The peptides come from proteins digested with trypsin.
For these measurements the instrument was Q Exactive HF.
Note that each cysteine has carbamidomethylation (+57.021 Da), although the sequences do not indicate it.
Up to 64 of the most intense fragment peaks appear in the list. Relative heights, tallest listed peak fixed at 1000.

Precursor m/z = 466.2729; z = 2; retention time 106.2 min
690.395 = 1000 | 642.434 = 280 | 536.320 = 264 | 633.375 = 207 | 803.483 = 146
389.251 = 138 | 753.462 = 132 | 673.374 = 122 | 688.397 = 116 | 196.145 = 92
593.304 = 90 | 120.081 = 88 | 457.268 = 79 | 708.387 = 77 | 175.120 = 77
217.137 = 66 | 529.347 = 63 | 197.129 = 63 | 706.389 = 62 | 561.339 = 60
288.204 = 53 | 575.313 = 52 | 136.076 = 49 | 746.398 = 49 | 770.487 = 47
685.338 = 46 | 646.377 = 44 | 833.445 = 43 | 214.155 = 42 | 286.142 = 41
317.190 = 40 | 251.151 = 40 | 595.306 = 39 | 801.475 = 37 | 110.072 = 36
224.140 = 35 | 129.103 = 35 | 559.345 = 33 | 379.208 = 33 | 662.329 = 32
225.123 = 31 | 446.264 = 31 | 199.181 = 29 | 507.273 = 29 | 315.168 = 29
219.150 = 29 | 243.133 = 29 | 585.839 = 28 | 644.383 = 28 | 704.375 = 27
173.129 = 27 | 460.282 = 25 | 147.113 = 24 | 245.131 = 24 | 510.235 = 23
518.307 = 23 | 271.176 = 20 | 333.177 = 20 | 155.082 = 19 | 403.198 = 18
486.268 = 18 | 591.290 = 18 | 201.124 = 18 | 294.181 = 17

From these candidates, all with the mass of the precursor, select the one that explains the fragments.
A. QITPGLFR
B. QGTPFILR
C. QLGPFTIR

C. b and y ions matched to peaks: 3 for A, 3 for B and 8 for C.

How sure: 99%
Explained peaks: 690.40 = y(6) | 536.32 = y(4) | 633.38 = y(5) | 803.48 = y(7) | 389.25 = y(3) | 673.37 = y(6)-NH3 | 120.08 = imm F | 457.27 = precursor-H2O^2+ | 175.12 = y(1) | 288.20 = y(2) | 214.16 = a(2) | 317.19 = y(5)^2+ | 224.14 = b(2)-H2O | 225.12 = b(2)-NH3 | 245.13 = PF internal | 518.31 = y(4)-H2O | 271.18 = a(3) | 155.08 = GP internal | 403.20 = GPFT internal